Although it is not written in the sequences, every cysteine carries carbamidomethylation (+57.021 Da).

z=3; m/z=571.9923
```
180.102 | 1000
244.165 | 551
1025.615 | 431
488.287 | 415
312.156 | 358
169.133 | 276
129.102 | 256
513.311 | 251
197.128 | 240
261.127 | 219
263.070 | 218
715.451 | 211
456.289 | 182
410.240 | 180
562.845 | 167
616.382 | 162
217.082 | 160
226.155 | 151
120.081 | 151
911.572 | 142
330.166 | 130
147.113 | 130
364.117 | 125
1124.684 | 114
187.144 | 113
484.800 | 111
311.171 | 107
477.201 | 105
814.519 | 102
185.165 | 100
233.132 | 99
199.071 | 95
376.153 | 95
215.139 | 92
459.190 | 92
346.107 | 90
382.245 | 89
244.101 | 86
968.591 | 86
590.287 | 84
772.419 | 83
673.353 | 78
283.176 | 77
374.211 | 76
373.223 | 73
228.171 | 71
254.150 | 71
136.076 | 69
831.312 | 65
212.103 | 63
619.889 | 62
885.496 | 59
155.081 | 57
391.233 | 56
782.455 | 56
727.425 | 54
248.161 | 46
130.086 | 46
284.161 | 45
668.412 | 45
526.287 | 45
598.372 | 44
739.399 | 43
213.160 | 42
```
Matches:
#1 LM(ox)DTLVGGPVVKPFPK [99%]
Chemical formula: C80H132N18O21S
Precursor mass error: +0.9 ppm
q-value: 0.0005
Protein: NADH dehydrogenase subunit (COPRO5265_0921, B5Y903)
Location: 10-25
Taxon: Coprothermobacter proteolyticus
Observed mass: 1712.955 Da
Peak assignments:
```
180.102 | 1000 "unknown"
244.165 | 551 "y2"
1025.615 | 431 "y10"
488.287 | 415 "y4"
312.156 | 358 "b3-CH4SO"
169.133 | 276 "unknown"
129.102 | 256 "y1-H2O"
513.311 | 251 "y10²⁺"
197.128 | 240 "b2-CH4SO"
261.127 | 219 "b2"
263.070 | 218 "int. M(ox)D"
715.451 | 211 "y6"
456.289 | 182 "y8²⁺"
410.240 | 180 "unknown"
562.845 | 167 "y11²⁺"
616.382 | 162 "y5"
217.082 | 160 "int. DT"
226.155 | 151 "y2-H2O"
120.081 | 151 "immonium F"
911.572 | 142 "y8"
330.166 | 130 "int. DTL"
147.113 | 130 "y1"
364.117 | 125 "int. M(ox)DT"
1124.684 | 114 "y11"
187.144 | 113 "int. TL-CO"
484.800 | 111 "y9²⁺"
311.171 | 107 "int. VGGP"
477.201 | 105 "b4"
814.519 | 102 "y7"
185.165 | 100 "int. LV-CO"
233.132 | 99 "a2"
199.071 | 95 "int. DT-H2O"
376.153 | 95 "b3"
215.139 | 92 "int. TL"
459.190 | 92 "b4-H2O"
346.107 | 90 "int. M(ox)DT-H2O"
382.245 | 89 "unknown"
244.101 | 86 "unknown"
968.591 | 86 "y9"
590.287 | 84 "b5"
772.419 | 83 "unknown"
673.353 | 78 "unknown"
283.176 | 77 "unknown"
374.211 | 76 "y3-NH3"
373.223 | 73 "y3-H2O"
228.171 | 71 "int. VK"
254.150 | 71 "int. GPV"
136.076 | 69 "unknown"
831.312 | 65 "unknown"
212.103 | 63 "int. GGP"
619.889 | 62 "unknown"
885.496 | 59 "unknown"
155.081 | 57 "int. GP"
391.233 | 56 "y3"
782.455 | 56 "unknown"
727.425 | 54 "y14²⁺"
248.161 | 46 "unknown"
130.086 | 46 "y1-NH3"
284.161 | 45 "unknown"
668.412 | 45 "int. PVVKPF"
526.287 | 45 "b5-CH4SO"
598.372 | 44 "unknown"
739.399 | 43 "b8-CH4SO"
213.160 | 42 "int. LV"
```

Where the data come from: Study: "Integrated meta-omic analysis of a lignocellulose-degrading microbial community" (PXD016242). Sample details: organism: SEM1b microbial consortium (Ruminiclostridium thermocellum, Coprothermobacter proteolyticus, Methanothermobacter thermautotrophicus and others); material: cells from culture; medium: spruce cellulose medium; time: 13 h. Digestion enzyme: trypsin. How were the spectra acquired? On Q Exactive, using HCD.